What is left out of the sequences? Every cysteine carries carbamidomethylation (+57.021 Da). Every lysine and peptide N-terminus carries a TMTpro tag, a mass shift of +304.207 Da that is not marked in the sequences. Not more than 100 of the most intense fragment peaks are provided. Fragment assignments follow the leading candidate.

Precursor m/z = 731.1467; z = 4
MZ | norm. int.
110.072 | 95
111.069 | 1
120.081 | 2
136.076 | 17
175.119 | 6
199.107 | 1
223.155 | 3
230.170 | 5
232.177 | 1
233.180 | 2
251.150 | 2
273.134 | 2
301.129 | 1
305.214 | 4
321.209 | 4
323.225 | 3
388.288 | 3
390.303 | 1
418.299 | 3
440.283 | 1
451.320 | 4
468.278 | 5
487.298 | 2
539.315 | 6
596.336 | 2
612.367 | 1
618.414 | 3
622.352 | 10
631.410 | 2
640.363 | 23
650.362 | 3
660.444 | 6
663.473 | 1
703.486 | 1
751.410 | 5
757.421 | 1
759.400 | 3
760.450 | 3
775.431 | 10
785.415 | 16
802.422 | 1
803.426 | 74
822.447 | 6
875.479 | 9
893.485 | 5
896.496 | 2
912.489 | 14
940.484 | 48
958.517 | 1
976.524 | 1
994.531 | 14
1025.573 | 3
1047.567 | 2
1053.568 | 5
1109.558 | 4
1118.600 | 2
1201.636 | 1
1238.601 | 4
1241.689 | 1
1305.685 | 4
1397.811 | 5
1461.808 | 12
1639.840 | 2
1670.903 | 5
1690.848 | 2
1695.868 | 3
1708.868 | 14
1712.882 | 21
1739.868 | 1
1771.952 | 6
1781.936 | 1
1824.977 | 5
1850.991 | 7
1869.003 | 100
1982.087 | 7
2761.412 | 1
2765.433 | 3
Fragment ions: y(1) = 175.12, y(4) = 487.30, y(5) = 650.36, y(6) = 751.41, y(7) = 822.45, y(8) = 893.49, y(9) = 994.53, y(10) = 1109.56, y(11) = 1238.60, y(12) = 1670.90, y(13) = 1771.95, y(14) = 1869.00, y(15) = 1982.09, b(1) = 468.28, b(2) = 539.32, b(3) = 640.36, b(4) = 803.43, b(5) = 940.48, b(6) = 1053.57, y(8)-H2O = 875.48, y(9)-H2O = 976.52, y(14)-H2O = 1850.99, b(3)-H2O = 622.35, b(4)-H2O = 785.42, a(1) = 440.28, a(3) = 612.37, a(4) = 775.43, a(5) = 912.49, a(6) = 1025.57, internal PT = 199.11, internal HI-CO = 223.16, internal HI = 251.15, internal YH-CO = 273.13, internal YH = 301.13, internal PTK = 631.41, internal PTKE = 760.45, imm H = 110.07, imm Y = 136.08, tag ion = 305.21
First choice: YATYHIPTKEDTAATYAQLR
Match confidence: 0.99
Chemical formula: C120[13C]14H207N29[15N]4O39
Precursor error: -0.1 ppm
Intensity explained: 80%
Cleavages seen: 17 of 19
Taxon: Python bivittatus
Observed mass: 2920.558 Da
Residues whose order the peaks leave open: A17-L19

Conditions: This one is from Python bivittatus. Recorded for this sample: material: heart ventricle tissue; mixed: pooled feeding timepoints (TMT multiplex). Proteins were subjected to digestion with trypsin. Measured on Q Exactive HF-X. These are deconvoluted peaks, so an ion of higher charge, the precursor included, can appear at its 1+ m/z.